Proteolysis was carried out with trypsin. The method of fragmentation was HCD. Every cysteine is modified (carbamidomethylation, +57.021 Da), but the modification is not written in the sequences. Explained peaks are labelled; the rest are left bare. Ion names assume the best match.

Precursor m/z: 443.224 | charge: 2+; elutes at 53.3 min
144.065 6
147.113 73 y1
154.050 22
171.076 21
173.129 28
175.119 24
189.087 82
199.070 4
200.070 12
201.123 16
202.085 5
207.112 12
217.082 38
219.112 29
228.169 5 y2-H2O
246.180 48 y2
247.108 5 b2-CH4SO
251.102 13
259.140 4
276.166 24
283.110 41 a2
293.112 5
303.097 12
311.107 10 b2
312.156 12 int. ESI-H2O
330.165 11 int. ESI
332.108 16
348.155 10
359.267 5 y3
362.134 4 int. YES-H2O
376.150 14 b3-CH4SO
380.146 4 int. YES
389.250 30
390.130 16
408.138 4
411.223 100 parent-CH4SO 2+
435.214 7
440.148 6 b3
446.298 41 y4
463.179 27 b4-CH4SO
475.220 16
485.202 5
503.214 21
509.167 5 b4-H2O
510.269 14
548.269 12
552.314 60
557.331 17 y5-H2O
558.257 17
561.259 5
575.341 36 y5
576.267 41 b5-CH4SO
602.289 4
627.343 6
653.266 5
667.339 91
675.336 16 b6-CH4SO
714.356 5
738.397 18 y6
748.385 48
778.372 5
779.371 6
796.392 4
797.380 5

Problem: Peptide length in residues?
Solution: Residues: 7.

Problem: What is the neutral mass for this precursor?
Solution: Take the m/z, subtract 1.00728, multiply what remains by 2, and you get 884.433 Da.

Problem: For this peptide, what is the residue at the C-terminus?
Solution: K, that is, lysine.

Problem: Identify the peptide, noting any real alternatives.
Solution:
- M(ox)YESIVK (very high)
Probably co-isolated: SEDYLTR (2+, m/z 442.21): y1 175.119, b2 217.082, y2 276.166, b3 332.108, y3 389.250, y4 552.314, y5 667.339